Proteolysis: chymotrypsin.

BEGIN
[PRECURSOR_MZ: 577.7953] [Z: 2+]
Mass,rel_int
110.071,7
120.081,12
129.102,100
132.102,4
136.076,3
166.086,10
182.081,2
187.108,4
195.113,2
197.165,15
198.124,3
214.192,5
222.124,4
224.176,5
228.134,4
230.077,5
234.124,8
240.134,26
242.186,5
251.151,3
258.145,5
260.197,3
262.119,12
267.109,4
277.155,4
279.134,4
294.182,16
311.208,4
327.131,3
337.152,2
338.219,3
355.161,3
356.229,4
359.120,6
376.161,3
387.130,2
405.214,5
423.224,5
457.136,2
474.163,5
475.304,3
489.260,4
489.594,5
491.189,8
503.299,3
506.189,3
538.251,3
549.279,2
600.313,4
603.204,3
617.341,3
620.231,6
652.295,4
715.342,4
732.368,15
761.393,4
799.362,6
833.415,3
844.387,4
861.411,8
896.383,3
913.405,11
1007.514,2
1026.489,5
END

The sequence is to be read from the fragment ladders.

The precursor at m/z 577.7953, charge 2+, has a neutral mass of 1153.576 Da.

We read the y series from the C-terminus, starting from water plus a proton (19.018):
y1 166.086: +147.068 = F
y2 294.182: +128.096 = K
y3 423.224: +129.042 = E
y4 538.251: +115.027 = D
y5 652.295: +114.044 = N
y6 799.362: +147.067 = F
y7 913.405: +114.043 = N
y8 1026.489: +113.084 = L/I
Delta (MH+ - last y): 128.09 = K

b series (read from the N-terminus; start 1.007, a proton):
b2 242.186: +241.179 = a mass that would fit K + L/I
b3 356.229: +114.043 = N
b4 503.299: +147.070 = F
b5 617.341: +114.042 = N
b6 732.368: +115.027 = D
b7 861.411: +129.043 = E
Last b ion to MH+ minus water: 275.16 = a mass that would fit F + K

Assigned peptide KINFNDEKF, theoretical mass 1153.577 Da. The mass differences alone cannot distinguish L from I.

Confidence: 0.99
Marked peaks: 120.08 [imm. F], 166.09 [y1], 214.19 [a2], 224.18 [b2-18], 242.19 [b2], 277.16 [y2-17], 294.18 [y2], 338.22 [b3-18], 356.23 [b3], 359.12 [internal-NDE], 376.16 [internal-NFN], 405.21 [y3-18], 423.22 [y3], 475.30 [a4], 491.19 [internal-NFND], 503.30 [b4], 506.19 [internal-FNDE], 538.25 [y4], 600.31 [b5-17], 617.34 [b5], 652.30 [y5], 715.34 [b6-17], 732.37 [b6], 799.36 [y6], 833.42 [a7], 844.39 [b7-17], 861.41 [b7], 896.38 [y7-17], 913.41 [y7], 1026.49 [y8]